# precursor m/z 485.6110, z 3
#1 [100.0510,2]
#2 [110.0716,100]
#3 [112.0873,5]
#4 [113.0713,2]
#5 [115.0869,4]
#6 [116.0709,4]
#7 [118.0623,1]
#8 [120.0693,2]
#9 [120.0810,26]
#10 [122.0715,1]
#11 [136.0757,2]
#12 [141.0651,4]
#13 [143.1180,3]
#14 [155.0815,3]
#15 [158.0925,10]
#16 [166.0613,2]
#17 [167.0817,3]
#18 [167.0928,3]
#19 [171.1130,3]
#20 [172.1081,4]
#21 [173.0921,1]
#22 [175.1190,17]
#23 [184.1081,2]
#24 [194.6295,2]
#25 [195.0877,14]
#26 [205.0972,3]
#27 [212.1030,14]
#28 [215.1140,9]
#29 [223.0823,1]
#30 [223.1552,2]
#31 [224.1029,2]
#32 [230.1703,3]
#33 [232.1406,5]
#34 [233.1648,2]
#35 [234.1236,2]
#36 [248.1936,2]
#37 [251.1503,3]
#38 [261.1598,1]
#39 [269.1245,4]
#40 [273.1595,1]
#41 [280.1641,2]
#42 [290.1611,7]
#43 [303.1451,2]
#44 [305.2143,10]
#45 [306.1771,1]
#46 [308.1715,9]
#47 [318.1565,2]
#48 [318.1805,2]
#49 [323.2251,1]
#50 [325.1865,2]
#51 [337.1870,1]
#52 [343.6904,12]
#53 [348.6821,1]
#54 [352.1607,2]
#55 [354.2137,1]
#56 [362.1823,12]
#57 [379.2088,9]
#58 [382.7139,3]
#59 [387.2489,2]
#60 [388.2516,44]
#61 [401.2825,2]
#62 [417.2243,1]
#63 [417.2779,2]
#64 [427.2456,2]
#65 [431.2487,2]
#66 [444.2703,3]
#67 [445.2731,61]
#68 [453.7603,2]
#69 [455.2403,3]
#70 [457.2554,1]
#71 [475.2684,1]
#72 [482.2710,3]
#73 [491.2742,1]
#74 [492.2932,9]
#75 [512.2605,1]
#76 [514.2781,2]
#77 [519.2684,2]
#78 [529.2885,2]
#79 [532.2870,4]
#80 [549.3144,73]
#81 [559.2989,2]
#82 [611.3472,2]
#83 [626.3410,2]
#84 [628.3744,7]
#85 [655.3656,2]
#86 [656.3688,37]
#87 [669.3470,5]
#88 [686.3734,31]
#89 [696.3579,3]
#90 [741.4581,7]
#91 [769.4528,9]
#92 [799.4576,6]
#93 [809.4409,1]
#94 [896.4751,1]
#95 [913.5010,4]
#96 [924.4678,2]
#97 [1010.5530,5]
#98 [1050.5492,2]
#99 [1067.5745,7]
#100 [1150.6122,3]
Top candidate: [TMTpro]-T[Dehydrated]GPNLHGLFGR (90%)
Modifications: a TMTpro tag on the N-terminus and dehydration on T1 | Elemental formula: C60[13C]7H104N18[15N]2O16 | Matched intensity: 85% | Bonds covered: 10 of 10 | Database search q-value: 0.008 | Measured neutral mass: 1453.811 Da | Residues whose order the peaks leave open: none
Interpreted peaks: 110.0716 [imm. H]; 112.0873 [imm. R-NH3]; 120.0810 [imm. F]; 143.1180 [GL-CO internal]; 155.0815 [GP internal]; 158.0925 [y1-NH3]; 167.0928 [HG-CO internal]; 171.1130 [GL internal]; 175.1190 [y1]; 184.1081 [PN-CO internal]; 195.0877 [HG internal]; 205.0972 [FG internal]; 212.1030 [PN internal]; 215.1140 [y2-NH3]; 223.1552 [LH-CO internal]; 232.1406 [y2]; 233.1648 [LF-CO internal]; 251.1503 [LH internal]; 261.1598 [LF internal]; 269.1245 [GPN internal]; 305.2143 [intact tag]; 308.1715 [LHG internal]; 318.1805 [GLF internal]; 325.1865 [PNL internal]; 343.6904 [y6^2]; 362.1823 [y3-NH3]; 379.2088 [y3]; 388.2516 [b1]; 417.2779 [a2]; 445.2731 [b2]; 453.7603 [b6^2]; 455.2403 [HGLF internal]; 457.2554 [y8^2]; 475.2684 [y4-NH3]; 482.2710 [b7^2]; 492.2932 [y4]; 519.2684 [PNLHG internal]; 532.2870 [y5-NH3]; 549.3144 [y5]; 628.3744 [a4]; 656.3688 [b4]; 669.3470 [y6-NH3]; 686.3734 [y6]; 741.4581 [a5]; 769.4528 [b5]; 799.4576 [y7]; 896.4751 [y8-NH3]; 913.5010 [y8]; 1010.5530 [y9]; 1050.5492 [y10-NH3]; 1067.5745 [y10]

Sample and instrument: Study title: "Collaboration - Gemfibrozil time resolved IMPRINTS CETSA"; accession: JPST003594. Organism: Homo sapiens. Experimental condition: strain: PC3; fraction: 18. Cleavage enzyme: trypsin. Fragmentation: HCD; instrument: Q Exactive.